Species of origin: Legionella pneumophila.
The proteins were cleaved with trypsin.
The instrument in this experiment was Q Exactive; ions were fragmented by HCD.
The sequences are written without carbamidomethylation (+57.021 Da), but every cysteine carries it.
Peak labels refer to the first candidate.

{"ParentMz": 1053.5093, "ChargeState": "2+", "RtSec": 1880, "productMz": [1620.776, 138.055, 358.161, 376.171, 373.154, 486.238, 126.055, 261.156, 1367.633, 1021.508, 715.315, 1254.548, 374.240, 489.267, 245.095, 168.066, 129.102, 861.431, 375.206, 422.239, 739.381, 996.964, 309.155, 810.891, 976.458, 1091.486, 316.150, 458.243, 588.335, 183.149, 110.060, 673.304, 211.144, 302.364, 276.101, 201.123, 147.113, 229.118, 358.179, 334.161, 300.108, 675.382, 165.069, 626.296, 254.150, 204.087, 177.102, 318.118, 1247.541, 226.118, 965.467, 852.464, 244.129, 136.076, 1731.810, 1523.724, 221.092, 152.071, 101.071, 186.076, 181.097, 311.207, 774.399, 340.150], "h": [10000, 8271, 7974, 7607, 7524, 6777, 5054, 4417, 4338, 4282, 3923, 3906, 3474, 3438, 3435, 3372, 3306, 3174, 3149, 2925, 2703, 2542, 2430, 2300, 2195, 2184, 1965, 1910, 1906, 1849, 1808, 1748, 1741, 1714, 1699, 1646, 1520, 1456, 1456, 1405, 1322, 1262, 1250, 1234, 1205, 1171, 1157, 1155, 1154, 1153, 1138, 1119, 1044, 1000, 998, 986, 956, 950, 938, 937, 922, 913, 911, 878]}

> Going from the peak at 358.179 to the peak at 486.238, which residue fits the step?
Observed difference: 128.059. Matching residue: glutamine (Q). Residue mass: 128.059.

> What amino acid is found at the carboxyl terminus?
The residue is lysine (K).

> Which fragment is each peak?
{"147.113": "y1+", "261.156": "y2+", "374.240": "y3+", "489.267": "y4+", "588.335": "y5+", "774.399": "y7+", "861.431": "y8+", "976.458": "y9+", "1091.486": "y10+", "1254.548": "y11+", "1367.633": "y12+", "1523.724": "y14+", "1620.776": "y15+", "810.891": "y15++", "996.964": "y18++", "211.144": "b2+", "358.179": "b3+", "486.238": "b4+", "739.381": "b7+", "852.464": "b8+", "129.102": "y1-H2O+", "244.129": "y2-NH3+", "1731.810": "y16-NH3+", "422.239": "b4-CH4SO+", "675.382": "b7-CH4SO+", "183.149": "a2+", "458.243": "a4+", "1021.508": "precursor-CH4SO++", "201.123": "int. EV-CO", "226.118": "int. QP", "229.118": "int. EV", "245.095": "int. PM[Oxidation]", "254.150": "int. PGV", "276.101": "int. M[Oxidation]Q", "373.154": "int. PM[Oxidation]Q", "626.296": "int. PM[Oxidation]QPGV", "101.071": "imm. Q", "136.076": "imm. Y"}

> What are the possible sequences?
LPM[Oxidation]QPGVLYDDSGEVDLNK, 99%

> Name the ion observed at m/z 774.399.
Ion: y7+. m/z: 774.399. Corresponds to the last 7 residues (GEVDLNK), charge 1+.

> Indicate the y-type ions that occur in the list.
y1, y2, y3, y4, y5, y7, y8, y9, y10, y11, y12, y14, y15 and y18.